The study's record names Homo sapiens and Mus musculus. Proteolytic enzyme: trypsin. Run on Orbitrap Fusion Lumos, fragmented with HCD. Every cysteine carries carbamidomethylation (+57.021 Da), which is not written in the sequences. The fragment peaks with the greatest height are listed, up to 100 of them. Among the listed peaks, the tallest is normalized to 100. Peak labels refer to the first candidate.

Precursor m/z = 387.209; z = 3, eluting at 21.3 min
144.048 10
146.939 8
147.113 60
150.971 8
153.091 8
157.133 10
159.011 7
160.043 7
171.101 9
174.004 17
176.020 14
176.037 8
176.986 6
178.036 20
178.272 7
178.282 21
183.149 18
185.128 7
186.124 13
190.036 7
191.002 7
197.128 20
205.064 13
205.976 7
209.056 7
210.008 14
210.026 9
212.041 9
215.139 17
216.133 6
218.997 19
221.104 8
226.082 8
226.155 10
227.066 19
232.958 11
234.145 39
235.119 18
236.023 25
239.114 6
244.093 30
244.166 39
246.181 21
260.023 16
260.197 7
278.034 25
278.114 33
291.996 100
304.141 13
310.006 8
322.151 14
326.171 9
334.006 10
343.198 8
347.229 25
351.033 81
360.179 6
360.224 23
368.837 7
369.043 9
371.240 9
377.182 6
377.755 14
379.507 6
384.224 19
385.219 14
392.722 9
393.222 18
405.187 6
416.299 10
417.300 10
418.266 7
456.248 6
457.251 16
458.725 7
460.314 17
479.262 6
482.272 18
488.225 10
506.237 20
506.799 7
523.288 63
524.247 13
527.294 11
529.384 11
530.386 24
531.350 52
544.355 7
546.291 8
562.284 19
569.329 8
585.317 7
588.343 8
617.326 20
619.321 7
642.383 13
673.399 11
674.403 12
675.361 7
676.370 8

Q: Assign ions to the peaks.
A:
ion	m/z
y1	147.113
y2	246.181
b3-H2O	304.141
b3	322.151
y3-NH3	343.198
y3	360.224
b4-H2O	405.187
y8-H2O^2	479.262
b5-H2O	506.237
y4	523.288
b5	524.247
b6-H2O	619.321

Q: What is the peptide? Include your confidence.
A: SPHTTIYNVK (confidence 0.99)

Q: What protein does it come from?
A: ERI1 exoribonuclease 2 (ERI2, A8K979, Homo sapiens), residues 478 to 487.

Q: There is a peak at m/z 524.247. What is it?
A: Assignment for m/z 524.247: b5, i.e. the first 5 residues (SPHTT), charge 1+.

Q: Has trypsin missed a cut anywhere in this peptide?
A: None.

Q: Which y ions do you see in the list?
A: y1, y2, y3 and y4.